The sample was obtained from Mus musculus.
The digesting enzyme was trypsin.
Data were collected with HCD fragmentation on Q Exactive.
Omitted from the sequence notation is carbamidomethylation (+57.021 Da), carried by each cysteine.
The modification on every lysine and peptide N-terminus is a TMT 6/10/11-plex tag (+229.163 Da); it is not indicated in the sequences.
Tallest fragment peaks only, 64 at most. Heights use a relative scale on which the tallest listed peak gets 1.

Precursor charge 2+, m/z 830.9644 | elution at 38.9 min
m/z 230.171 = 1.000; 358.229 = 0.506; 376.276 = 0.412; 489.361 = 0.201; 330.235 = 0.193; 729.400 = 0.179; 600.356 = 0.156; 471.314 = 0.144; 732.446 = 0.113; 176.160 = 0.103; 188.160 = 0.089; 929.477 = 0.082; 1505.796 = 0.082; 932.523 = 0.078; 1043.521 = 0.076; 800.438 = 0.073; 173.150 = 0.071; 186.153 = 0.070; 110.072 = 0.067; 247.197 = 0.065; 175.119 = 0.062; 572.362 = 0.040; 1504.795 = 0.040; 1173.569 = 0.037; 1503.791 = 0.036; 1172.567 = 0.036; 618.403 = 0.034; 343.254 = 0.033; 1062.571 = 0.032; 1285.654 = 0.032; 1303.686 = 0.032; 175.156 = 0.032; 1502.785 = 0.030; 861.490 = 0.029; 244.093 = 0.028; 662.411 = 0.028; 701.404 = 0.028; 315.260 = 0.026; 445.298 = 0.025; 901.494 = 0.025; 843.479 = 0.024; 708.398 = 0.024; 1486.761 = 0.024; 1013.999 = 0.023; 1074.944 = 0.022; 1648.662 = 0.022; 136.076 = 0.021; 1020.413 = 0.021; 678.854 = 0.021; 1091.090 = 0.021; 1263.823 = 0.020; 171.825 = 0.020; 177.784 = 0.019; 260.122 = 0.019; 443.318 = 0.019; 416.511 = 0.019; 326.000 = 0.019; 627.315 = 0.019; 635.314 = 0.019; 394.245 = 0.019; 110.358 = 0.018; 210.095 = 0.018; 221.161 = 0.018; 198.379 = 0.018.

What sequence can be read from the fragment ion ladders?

For the precursor at m/z 830.9644 in charge state 2+, the neutral mass is 1659.914 Da.

y ladder as read from the C-terminus, with water plus a proton (19.018) as the base:
y1 376.276: +357.258 = K(+229.16)
y2 489.361: +113.085 = L/I
y3 618.403: +129.042 = E
y4 732.446: +114.043 = N
y5 861.490: +129.044 = E
y6 932.523: +71.033 = A
y(n) 1303.686: +371.163 = residues left unassigned
From the final y ion to the whole peptide (MH+): 357.24 = Q with the terminal +229.16

b ladder, starting at 1.007 for a proton, read from the N-terminus:
b1 358.229: +357.222 = Q with the terminal +229.16
b2 471.314: +113.085 = L/I
b3 600.356: +129.042 = E
b4 729.400: +129.044 = E
b5 800.438: +71.038 = A
b6 929.477: +129.039 = E
b7 1043.521: +114.044 = N
b8 1172.567: +129.046 = E
b9 1285.654: +113.087 = L/I
MH+ less water exceeds the last b ion by 357.26, corresponding to K(+229.16)

The peptide comes out as QLEEAENELK, calculated mass 1659.909 Da. The steps do not tell L from I, so the letters chosen there are not shown by the ladders.

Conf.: 99%
What each peak is: 230.171 (whole tag), 358.229 (b1), 376.276 (y1), 489.361 (y2), 330.235 (a1), 729.400 (b4), 600.356 (b3), 471.314 (b2), 732.446 (y4), 929.477 (b6), 932.523 (y6), 1043.521 (b7), 800.438 (b5), 572.362 (a3), 1173.569 (b8 13C), 1172.567 (b8), 618.403 (y3), 1285.654 (b9), 1303.686 (y9), 861.490 (y5), 244.093 (EN internal), 701.404 (a4), 843.479 (y5-H2O), 443.318 (a2)